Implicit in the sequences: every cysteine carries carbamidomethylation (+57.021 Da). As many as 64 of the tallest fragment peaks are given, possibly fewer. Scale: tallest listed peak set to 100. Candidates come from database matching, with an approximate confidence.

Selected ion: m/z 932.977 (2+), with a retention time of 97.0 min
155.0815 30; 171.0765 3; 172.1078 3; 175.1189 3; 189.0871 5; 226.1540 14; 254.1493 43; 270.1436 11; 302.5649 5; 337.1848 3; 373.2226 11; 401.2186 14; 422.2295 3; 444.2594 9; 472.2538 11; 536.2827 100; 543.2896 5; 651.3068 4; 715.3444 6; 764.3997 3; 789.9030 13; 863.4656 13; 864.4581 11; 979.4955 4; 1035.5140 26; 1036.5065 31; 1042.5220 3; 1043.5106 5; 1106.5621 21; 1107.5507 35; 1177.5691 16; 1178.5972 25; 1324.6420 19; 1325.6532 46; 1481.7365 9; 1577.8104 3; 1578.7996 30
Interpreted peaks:
175.1189 → y1 +R
536.2827 → y4 +PTY
651.3068 → y5 +D
764.3997 → y6 +I
863.4656 → y7 +V
1035.5140 → y9 +GD
1106.5621 → y10 +A
1177.5691 → y11 +A
1324.6420 → y12 +F
1577.8104 → y15 +PGV
189.0871 → b2 +TS
171.0765 → b2-H2O
270.1436 → b3-H2O
254.1493 → int. VPG
401.2186 → int. PGVF
472.2538 → int. PGVFA
543.2896 → int. PGVFAA
Proposed peptide: TSVPGVFAAGDVIDPTYR
Confidence: 0.99
Competing matches: n/a
Modifications: none; Molecular formula: C84H129N21O27; Monoisotopic mass: 1863.9367 Da; Explained intensity: 51%; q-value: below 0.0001; Precursor neutral mass: 1863.939 Da; Order taken from the database: T1-S2, P4-V6, G10-D11, P15-Y17

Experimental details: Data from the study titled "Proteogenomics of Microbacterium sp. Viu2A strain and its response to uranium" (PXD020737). Sample organism: Microbacterium sp. Conditions of this sample: strain: Viu2A. The digesting enzyme was trypsin. Acquired on Q Exactive HF.